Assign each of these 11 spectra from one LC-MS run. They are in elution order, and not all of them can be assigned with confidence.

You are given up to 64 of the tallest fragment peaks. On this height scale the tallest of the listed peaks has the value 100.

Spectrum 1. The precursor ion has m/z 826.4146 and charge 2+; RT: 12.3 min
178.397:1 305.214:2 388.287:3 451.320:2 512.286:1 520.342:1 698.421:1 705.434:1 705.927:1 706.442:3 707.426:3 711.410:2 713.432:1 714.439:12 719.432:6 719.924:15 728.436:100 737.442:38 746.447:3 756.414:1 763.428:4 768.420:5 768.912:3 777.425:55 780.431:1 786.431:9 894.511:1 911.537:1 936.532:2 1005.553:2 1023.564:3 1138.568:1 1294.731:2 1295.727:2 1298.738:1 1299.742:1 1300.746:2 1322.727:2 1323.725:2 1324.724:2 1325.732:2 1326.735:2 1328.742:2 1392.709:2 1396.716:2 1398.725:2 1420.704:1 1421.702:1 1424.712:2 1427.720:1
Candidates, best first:
* (tmtpro)-SRYS(ph)RS(ph)K(tmtpro) (0.85)
* (tmtpro)-S(ph)RYSRS(ph)K(tmtpro) (0.10)
Localization is not certain.
Modifications: a TMTpro tag on the N-terminus, phosphorylation on S4, phosphorylation on S6 and a TMTpro tag on K7
Labelled peaks (top candidate): {"p-H3PO4^2": 777.425, "b3": 711.410, "tag ion": 305.214, "y1": 451.320, "b5-H3PO4": 936.532, "b4-H3PO4": 780.431, "y3-H2O": 756.414, "y2-H3PO4": 520.342}

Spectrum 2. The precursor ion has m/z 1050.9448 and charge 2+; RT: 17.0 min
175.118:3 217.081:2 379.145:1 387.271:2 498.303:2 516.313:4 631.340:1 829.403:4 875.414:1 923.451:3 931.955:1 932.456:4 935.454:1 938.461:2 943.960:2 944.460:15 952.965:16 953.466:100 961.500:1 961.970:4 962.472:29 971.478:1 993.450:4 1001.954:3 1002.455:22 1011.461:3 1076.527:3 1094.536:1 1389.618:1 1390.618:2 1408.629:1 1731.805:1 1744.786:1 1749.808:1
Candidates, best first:
* (tmtpro)-S(ph)ESARGSDS(ph)EDEVLR (0.50)
* (tmtpro)-SESARGS(ph)DS(ph)EDEVLR (0.20)
* (tmtpro)-SES(ph)ARGSDS(ph)EDEVLR (0.20)
Localization is not certain.
Labelled peaks (top candidate): {"y4": 516.313, "y7-H3PO4": 829.403, "y1": 175.118, "p-H3PO4^2": 1001.954, "b8-H3PO4": 1076.527, "y4-H2O": 498.303, "y3": 387.271, "b7-H3PO4": 961.500, "y5": 631.340}

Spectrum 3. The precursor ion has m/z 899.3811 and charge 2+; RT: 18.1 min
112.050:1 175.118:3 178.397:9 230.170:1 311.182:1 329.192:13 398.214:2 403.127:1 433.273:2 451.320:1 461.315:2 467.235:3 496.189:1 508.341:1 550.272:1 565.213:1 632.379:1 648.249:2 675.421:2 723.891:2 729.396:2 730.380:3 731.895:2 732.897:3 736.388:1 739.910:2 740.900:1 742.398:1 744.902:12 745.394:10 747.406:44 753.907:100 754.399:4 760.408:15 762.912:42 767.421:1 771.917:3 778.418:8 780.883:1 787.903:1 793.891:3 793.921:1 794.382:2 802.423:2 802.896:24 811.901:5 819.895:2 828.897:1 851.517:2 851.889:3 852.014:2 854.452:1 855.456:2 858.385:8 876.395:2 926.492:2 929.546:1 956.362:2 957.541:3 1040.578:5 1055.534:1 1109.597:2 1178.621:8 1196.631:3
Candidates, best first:
* (ac)-SGSM(ox)AT(ph)AEASGSDGK(tmtpro) (0.45)
* (ac)-S(ph)GSM(ox)ATAEASGSDGK(tmtpro) (0.25)
* (ac)-SGSM(ox)ATAEAS(ph)GSDGK(tmtpro) (0.10)
* (ac)-SGS(ph)M(ox)ATAEASGSDGK(tmtpro) (0.05)
Localization is not certain.
Labelled peaks (top candidate): {"y2": 508.341, "y5": 767.421, "y6": 854.452, "y1": 451.320, "b4-H2O": 403.127}

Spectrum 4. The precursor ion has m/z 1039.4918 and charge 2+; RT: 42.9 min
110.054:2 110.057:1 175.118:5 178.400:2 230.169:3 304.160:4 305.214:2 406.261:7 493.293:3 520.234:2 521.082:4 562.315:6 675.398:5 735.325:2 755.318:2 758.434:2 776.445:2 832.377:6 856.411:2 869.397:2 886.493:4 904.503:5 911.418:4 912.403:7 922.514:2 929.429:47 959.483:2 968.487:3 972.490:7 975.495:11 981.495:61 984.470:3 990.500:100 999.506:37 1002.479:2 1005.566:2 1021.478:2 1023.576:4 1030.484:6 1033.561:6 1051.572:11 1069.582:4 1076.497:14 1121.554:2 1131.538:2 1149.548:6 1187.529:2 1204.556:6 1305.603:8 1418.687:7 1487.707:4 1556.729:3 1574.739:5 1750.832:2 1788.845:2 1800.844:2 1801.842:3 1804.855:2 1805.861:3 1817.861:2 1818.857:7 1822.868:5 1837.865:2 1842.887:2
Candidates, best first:
* (tmtpro)-TSS(ph)LTQFPPSQSEER (0.98)
Modifications: a TMTpro tag on the N-terminus and phosphorylation on S3
Labelled peaks: {"p-H3PO4^2": 990.500, "y8": 929.429, "y9": 1076.497, "b7-H3PO4": 1051.572, "y11": 1305.603, "b1": 406.261, "y8-NH3": 912.403, "y12": 1418.687, "y10": 1204.556, "b3-H3PO4": 562.315, "p-H2O^2": 1030.484, "y7": 832.377, "b7": 1149.548, "b4-H3PO4": 675.398, "y14-H3PO4": 1574.739, "b6-H3PO4": 904.503, "y1": 175.118, "y2": 304.160, "y8-H2O": 911.418, "y13-H3PO4": 1487.707, "b6-H2O": 984.470, "b2": 493.293, "y4": 520.234, "a7": 1121.554, "b5-H2O": 856.411, "tag ion": 305.214, "b6": 1002.479, "b5-H3PO4": 776.445, "y6": 735.325, "b7-H2O": 1131.538, "y10-NH3": 1187.529}

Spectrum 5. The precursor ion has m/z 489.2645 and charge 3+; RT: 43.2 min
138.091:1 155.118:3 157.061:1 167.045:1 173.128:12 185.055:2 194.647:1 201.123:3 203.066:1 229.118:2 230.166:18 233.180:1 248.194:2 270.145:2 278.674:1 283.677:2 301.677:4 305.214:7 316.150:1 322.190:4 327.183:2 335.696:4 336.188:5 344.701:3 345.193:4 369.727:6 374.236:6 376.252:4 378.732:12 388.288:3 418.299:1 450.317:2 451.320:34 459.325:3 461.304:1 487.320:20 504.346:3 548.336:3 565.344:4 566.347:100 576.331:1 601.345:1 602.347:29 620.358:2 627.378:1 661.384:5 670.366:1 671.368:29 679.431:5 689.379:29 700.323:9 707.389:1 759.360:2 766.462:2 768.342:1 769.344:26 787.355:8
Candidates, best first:
* (tmtpro)-S(ph)LDSIDK(tmtpro) (0.90)
* (tmtpro)-S(ph)LDSLDK(tmtpro) (0.05)
These differ only by I and L, which have the same mass.
Modifications: a TMTpro tag on the N-terminus, phosphorylation on S1 and a TMTpro tag on K7
Labelled peaks (top candidate): {"y2": 566.347, "y1": 451.320, "b3-H3PO4": 602.347, "b4-H3PO4": 689.379, "b4-H2O": 769.344, "b2-H3PO4": 487.320, "int. SI-CO": 173.128, "b3": 700.323, "b4": 787.355, "tag ion": 305.214, "y3": 679.431, "y2-H2O": 548.336, "int. SI": 201.123, "int. LD": 229.118, "y4": 766.462, "y2^2": 283.677, "a4": 759.360, "int. DS-H2O": 185.055, "int. DS": 203.066, "int. LDS": 316.150}

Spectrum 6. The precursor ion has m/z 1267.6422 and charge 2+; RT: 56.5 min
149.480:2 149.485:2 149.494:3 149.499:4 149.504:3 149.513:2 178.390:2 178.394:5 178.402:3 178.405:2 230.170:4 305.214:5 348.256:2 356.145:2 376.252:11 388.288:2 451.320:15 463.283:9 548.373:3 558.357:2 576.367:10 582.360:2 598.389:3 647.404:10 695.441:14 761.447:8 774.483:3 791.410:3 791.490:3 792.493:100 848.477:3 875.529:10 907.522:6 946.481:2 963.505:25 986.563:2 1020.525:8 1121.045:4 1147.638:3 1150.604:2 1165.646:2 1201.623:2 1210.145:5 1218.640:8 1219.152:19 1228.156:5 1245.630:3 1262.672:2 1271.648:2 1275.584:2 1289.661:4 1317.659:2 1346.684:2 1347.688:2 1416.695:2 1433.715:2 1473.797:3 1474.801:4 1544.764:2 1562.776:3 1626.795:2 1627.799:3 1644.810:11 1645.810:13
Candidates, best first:
* (tmtpro)-ASIANSDGPTAGSQT(ph)PPFK(tmtpro) (0.99)
Modifications: a TMTpro tag on the N-terminus, phosphorylation on T15 and a TMTpro tag on K19
Labelled peaks: {"y4": 792.493, "b7": 963.505, "y1": 451.320, "y3": 695.441, "b15-H3PO4 isotope": 1645.810, "b15-H3PO4": 1644.810, "b1": 376.252, "b3": 576.367, "y5-H3PO4": 875.529, "b4": 647.404, "b2": 463.283, "b5": 761.447, "b8": 1020.525, "tag ion": 305.214, "b11": 1289.661, "y12-H3PO4 isotope": 1474.801, "y2": 598.389, "a3": 548.373, "y4-H2O": 774.483, "y12-H3PO4": 1473.797, "y8-H3PO4": 1147.638, "y8": 1245.630, "b6": 848.477, "b13": 1433.715, "b11-H2O": 1271.648, "b3-H2O": 558.357, "b12 isotope": 1347.688, "a1": 348.256, "b12": 1346.684, "b7-NH3": 946.481, "b14-NH3": 1544.764, "b13-NH3": 1416.695}

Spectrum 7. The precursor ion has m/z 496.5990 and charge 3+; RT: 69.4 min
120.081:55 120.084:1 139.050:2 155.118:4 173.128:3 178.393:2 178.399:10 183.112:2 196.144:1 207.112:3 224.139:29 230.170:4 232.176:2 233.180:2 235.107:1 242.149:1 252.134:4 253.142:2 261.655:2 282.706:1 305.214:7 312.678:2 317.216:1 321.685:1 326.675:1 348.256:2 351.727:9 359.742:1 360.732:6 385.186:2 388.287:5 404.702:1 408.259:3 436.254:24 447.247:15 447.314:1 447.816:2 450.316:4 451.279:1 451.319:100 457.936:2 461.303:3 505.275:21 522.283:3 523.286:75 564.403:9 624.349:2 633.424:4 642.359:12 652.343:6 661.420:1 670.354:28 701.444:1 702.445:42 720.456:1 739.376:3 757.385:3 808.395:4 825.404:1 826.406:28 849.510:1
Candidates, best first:
* (tmtpro)-MSFSS(ph)LK(tmtpro) (0.99)
Modifications: a TMTpro tag on the N-terminus, phosphorylation on S5 and a TMTpro tag on K7
Labelled peaks: {"y1": 451.319, "b2": 523.286, "imm F": 120.081, "b3": 670.354, "b5-H3PO4": 826.406, "b1": 436.254, "b2-H2O": 505.275, "a3": 642.359, "y2": 564.403, "tag ion": 305.214, "b3-H2O": 652.343, "y4-H3PO4^2": 360.732, "y3-H3PO4": 633.424, "a1": 408.259, "int. SF-CO": 207.112, "b4-H2O": 739.376, "b4": 757.385, "y3-H3PO4^2": 317.216, "y4-H3PO4": 720.456, "int. SF": 235.107, "y2^2": 282.706}

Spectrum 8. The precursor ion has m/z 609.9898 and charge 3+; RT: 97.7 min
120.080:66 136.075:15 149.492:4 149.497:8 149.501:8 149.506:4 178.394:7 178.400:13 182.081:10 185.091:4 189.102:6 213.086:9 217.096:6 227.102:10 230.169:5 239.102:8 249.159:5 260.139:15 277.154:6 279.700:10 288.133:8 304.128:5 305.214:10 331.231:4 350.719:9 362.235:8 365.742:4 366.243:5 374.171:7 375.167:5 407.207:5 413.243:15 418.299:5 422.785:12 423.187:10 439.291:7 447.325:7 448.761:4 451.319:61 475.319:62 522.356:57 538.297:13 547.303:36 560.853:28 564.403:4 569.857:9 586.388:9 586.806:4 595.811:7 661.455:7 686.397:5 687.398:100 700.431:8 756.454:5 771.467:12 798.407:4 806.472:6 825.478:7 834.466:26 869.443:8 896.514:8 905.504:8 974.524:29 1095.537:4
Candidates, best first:
* (tmtpro)-GLPDFAS(ph)FSAK(tmtpro) (0.95)
* (tmtpro)-GLPDFASFS(ph)AK(tmtpro) (0.05)
Localization is not certain.
Modifications: a TMTpro tag on the N-terminus, phosphorylation on S7 and a TMTpro tag on K11
Labelled peaks (top candidate): {"b4": 687.398, "imm F": 120.080, "b2": 475.319, "y1": 451.319, "y2": 522.356, "b7-H3PO4": 974.524, "b5": 834.466, "y5-H3PO4^2": 413.243, "tag ion": 305.214, "int. PD": 213.086, "b6": 905.504, "y6-H3PO4": 896.514, "b1": 362.235, "a2": 447.325, "y5-H3PO4": 825.478, "a5": 806.472, "y4": 756.454, "int. PD-CO": 185.091, "y6-H3PO4^2": 448.761}

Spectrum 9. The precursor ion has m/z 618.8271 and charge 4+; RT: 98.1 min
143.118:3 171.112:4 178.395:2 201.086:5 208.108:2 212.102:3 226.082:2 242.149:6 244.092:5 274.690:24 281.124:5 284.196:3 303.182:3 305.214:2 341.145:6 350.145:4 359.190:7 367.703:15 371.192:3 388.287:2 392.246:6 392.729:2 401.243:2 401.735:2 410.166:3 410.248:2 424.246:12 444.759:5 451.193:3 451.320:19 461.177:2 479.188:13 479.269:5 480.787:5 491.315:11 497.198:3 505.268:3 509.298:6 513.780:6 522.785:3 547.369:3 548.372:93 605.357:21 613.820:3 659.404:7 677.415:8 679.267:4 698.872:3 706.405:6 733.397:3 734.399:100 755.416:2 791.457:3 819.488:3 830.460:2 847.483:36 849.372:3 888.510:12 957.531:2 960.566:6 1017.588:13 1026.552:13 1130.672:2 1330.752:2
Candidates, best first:
* (tmtpro)-SVNEILGLAESS(ph)PNEPK(tmtpro) (0.98)
Modifications: a TMTpro tag on the N-terminus, phosphorylation on S12 and a TMTpro tag on K17
Labelled peaks: {"b4": 734.399, "y2": 548.372, "b5": 847.483, "y2^2": 274.690, "b3": 605.357, "y1": 451.320, "b7": 1017.588, "y5": 888.510, "b2": 491.315, "y3": 677.415, "y3-H2O": 659.404, "a4": 706.405, "int. PNE": 341.145, "b1": 392.246, "b6": 960.566, "int. GLA": 242.149, "int. AE": 201.086, "int. NE": 244.092, "y6-H3PO4^2": 479.269, "y5^2": 444.759, "int. LG": 171.112, "y7-H3PO4^2": 522.785, "a5": 819.488, "y4": 791.457, "int. GLAE": 371.192, "int. ILG": 284.196, "int. PN": 212.102, "int. LG-CO": 143.118, "b10": 1330.752, "b8": 1130.672, "int. NE-H2O": 226.082, "tag ion": 305.214, "b5-NH3": 830.460, "y6-H3PO4": 957.531}

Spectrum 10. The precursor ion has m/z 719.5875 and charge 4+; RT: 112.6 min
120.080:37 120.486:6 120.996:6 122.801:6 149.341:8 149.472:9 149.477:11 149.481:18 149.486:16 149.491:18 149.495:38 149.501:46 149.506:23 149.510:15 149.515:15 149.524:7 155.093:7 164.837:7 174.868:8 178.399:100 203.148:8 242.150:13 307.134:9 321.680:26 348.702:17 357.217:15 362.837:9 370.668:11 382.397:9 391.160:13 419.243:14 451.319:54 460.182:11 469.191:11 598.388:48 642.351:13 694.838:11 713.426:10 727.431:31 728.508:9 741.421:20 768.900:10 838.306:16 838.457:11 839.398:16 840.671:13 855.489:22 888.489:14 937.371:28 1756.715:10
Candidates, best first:
* (tmtpro)-AT(ph)S(ph)NVFAM(ox)FDQSQIQEFK(tmtpro) (0.90)
Modifications: a TMTpro tag on the N-terminus, phosphorylation on T2, phosphorylation on S3, oxidation on M8 and a TMTpro tag on K18
Labelled peaks: {"y1": 451.319, "y2": 598.388, "imm F": 120.080, "y3": 727.431, "b5": 937.371, "y4": 855.489, "b4": 838.306, "b5-H3PO4": 839.398, "y4-H2O^2": 419.243, "int. FDQ": 391.160, "y4-NH3": 838.457}

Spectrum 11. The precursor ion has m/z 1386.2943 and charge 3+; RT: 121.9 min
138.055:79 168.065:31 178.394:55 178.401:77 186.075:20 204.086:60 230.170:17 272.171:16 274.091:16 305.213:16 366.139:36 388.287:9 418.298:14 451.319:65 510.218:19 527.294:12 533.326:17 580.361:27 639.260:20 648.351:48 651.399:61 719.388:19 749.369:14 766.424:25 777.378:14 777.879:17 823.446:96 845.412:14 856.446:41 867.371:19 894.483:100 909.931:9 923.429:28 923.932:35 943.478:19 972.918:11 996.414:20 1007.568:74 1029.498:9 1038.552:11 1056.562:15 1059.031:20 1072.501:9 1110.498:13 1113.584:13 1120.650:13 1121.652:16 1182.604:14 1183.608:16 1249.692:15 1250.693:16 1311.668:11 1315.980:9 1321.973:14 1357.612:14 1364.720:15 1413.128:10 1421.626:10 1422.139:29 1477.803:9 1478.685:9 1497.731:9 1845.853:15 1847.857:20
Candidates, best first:
* (tmtpro)-LDDAHSLGS(ph)GAGEGYEPIS(ph)DDELDEILAGDAEK(tmtpro) (0.99)
Modifications: a TMTpro tag on the N-terminus, phosphorylation on S9, phosphorylation on S19 and a TMTpro tag on K33
Labelled peaks: {"y6": 894.483, "y5": 823.446, "y7": 1007.568, "y1": 451.319, "y3": 651.399, "b3": 648.351, "b5": 856.446, "b16-H3PO4^2 isotope": 923.932, "b16-H3PO4^2": 923.429, "y2": 580.361, "y4": 766.424, "b6": 943.478, "b4": 719.388, "b14-H3PO4^2 isotope": 777.879, "b2": 533.326, "tag ion": 305.213, "y9 isotope": 1250.693, "b9-H3PO4 isotope": 1183.608, "y8 isotope": 1121.652, "b16-H3PO4": 1845.853, "y10": 1364.720, "y9": 1249.692, "b7": 1056.562, "b14-H3PO4^2": 777.378, "b9-H3PO4": 1182.604, "b1": 418.298, "y8": 1120.650, "b8": 1113.584, "b7-H2O": 1038.552, "y11": 1477.803}

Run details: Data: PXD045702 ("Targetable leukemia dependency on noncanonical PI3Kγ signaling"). The sample was taken from Homo sapiens. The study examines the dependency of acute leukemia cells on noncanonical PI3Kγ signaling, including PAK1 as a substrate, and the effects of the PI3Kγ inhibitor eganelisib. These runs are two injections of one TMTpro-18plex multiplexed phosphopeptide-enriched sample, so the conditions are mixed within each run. Urea lysis, reduction/alkylation, LysC/trypsin digestion, TMTpro-18plex labelling, Fe-NTA phosphopeptide enrichment (mini-phos), StageTip desalting; nanoLC on Accucore C18 column, Orbitrap Fusion Lumos with FAIMSpro, high-resolution MS2. Experimental condition: extract: phosphopeptide enrichment (Fe-NTA). The sample was digested using trypsin. The mass spectrometer used was Orbitrap Fusion Lumos, with HCD as the fragmentation method.